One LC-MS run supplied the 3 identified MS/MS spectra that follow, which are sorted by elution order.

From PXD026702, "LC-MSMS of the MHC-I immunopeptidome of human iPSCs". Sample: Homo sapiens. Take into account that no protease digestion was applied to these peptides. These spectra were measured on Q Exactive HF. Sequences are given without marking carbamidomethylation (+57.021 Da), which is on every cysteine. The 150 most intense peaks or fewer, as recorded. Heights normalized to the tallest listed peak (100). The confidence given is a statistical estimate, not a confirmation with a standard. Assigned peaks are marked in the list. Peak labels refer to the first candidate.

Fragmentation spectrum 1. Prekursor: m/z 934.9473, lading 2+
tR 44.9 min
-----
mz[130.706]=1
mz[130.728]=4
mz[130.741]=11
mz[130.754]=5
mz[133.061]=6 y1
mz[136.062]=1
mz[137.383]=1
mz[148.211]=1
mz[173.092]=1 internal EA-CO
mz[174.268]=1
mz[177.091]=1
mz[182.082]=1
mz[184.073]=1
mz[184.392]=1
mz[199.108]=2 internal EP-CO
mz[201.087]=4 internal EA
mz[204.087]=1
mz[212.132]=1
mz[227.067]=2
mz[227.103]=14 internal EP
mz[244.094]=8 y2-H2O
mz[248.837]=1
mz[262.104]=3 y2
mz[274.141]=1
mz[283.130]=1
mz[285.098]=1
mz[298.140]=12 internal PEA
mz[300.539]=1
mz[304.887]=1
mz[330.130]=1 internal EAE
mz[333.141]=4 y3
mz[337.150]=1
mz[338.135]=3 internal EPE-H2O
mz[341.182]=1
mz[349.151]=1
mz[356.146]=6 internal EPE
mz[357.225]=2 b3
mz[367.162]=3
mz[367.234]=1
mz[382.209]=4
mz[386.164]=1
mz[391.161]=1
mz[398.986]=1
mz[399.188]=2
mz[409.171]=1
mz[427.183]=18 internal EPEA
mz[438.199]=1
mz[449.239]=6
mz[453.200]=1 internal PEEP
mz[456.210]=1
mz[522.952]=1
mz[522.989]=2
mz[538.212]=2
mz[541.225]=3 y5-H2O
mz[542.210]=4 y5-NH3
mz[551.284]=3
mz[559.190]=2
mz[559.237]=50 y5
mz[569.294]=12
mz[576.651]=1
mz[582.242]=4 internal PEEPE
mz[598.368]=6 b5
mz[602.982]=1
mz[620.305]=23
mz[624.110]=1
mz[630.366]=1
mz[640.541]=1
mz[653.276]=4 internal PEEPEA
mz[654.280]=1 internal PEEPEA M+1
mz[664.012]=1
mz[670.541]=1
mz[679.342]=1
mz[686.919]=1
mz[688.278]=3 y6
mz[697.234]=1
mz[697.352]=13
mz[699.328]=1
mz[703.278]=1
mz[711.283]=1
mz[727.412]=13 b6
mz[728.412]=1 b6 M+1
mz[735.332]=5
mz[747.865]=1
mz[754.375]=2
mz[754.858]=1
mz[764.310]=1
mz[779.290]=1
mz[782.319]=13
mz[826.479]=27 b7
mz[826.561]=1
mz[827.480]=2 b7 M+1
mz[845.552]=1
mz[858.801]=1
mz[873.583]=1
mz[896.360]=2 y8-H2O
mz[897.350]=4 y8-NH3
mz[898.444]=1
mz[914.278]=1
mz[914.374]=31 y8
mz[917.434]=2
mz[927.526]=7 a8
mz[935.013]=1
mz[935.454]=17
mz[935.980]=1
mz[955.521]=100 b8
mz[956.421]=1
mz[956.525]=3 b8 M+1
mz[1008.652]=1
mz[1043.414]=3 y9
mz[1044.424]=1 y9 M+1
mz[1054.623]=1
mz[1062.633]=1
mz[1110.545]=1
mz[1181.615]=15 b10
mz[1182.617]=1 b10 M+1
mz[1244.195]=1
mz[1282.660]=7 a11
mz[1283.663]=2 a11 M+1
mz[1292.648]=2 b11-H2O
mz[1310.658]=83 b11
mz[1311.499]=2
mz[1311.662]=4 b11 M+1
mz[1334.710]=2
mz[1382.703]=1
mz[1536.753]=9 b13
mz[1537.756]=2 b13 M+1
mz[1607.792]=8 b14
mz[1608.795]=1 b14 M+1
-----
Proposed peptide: ISRQLEVEPEEPEAEN
Estimated probability: 0.99
Runners-up: nothing close

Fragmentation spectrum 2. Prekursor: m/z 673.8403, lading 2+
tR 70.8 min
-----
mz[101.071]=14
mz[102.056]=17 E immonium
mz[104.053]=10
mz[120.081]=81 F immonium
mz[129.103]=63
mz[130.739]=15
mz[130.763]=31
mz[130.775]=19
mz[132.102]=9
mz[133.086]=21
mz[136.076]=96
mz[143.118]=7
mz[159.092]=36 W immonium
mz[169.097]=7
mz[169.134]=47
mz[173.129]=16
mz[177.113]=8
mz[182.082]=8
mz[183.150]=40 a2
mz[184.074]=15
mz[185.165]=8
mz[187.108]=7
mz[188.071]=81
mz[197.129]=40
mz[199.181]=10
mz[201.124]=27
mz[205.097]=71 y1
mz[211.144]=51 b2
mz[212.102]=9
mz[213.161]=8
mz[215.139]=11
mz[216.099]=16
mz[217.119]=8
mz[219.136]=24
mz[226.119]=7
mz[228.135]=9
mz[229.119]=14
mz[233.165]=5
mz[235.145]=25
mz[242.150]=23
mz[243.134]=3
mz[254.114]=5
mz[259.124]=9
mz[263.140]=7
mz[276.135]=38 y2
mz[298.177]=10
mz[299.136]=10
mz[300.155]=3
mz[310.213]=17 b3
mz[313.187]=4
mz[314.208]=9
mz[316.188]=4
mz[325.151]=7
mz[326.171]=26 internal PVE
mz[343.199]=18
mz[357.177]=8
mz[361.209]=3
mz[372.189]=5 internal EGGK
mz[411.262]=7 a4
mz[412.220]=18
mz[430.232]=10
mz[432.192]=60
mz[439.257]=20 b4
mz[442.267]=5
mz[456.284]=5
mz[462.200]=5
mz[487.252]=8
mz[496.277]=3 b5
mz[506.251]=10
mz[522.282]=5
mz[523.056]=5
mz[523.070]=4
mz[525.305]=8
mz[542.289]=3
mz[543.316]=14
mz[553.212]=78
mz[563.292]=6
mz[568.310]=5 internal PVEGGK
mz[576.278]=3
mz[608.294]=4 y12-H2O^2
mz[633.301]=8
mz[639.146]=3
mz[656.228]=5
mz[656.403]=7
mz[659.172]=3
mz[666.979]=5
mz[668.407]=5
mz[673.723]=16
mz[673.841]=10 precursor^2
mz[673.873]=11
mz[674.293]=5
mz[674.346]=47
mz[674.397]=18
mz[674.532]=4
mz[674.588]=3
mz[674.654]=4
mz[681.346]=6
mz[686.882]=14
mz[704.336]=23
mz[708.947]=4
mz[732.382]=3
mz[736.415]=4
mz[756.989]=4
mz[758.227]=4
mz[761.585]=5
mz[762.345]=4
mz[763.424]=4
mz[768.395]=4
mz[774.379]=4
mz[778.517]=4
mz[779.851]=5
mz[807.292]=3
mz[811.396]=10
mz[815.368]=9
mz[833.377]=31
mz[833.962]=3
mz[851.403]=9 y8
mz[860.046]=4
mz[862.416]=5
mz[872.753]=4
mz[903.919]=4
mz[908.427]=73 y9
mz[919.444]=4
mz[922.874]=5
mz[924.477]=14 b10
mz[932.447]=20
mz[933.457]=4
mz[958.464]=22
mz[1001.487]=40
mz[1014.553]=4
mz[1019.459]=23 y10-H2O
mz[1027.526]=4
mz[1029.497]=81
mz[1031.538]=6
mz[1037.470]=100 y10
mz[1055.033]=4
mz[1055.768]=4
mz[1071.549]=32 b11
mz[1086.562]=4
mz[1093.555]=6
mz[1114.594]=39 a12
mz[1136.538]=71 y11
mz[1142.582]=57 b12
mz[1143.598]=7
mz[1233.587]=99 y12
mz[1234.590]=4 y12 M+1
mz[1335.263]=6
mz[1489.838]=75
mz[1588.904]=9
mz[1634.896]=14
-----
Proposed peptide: LPVEGGKGGEFAW
Estimated probability: 0.99
Runners-up: nothing close

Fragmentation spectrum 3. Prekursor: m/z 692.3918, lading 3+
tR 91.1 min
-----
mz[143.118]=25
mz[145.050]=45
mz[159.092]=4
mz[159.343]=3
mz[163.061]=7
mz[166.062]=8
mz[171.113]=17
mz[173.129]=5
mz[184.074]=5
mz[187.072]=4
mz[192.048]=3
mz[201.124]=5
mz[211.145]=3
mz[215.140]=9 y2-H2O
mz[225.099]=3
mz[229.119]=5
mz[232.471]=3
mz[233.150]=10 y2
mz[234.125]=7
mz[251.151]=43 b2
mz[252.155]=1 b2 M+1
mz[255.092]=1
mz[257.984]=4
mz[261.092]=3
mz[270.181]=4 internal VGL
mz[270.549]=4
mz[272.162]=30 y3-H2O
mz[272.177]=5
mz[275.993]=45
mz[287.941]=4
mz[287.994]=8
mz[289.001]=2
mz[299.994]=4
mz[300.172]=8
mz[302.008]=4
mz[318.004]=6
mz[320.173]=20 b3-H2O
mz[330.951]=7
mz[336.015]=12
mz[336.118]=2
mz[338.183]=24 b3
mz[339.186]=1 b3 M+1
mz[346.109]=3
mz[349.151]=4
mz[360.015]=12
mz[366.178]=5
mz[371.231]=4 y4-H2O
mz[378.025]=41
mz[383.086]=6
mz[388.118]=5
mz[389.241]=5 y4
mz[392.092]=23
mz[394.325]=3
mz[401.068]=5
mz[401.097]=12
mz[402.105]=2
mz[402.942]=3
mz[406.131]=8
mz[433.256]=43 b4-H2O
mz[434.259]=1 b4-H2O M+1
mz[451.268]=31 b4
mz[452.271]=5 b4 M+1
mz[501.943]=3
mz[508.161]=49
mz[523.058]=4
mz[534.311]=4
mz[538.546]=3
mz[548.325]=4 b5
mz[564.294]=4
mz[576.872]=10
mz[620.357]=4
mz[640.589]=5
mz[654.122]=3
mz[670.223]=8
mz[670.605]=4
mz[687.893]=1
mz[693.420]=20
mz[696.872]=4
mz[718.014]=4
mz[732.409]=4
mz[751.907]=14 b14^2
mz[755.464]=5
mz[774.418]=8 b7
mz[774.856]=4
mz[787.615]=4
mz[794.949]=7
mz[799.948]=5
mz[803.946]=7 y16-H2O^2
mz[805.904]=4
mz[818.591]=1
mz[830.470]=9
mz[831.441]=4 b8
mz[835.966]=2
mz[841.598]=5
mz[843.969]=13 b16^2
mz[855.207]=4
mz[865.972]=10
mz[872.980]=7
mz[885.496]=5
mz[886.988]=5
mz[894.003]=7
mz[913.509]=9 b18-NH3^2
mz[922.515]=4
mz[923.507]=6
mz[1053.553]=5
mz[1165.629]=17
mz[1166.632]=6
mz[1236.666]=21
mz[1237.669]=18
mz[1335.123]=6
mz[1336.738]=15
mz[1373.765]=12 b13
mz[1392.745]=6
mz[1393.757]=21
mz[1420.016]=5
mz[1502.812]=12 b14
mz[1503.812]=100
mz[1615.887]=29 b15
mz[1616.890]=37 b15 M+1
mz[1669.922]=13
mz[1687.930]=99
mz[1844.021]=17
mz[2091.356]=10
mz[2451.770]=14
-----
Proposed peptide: IHSLPPEGKLGIMELAVGLT
Estimated probability: 0.99
Runners-up: nothing close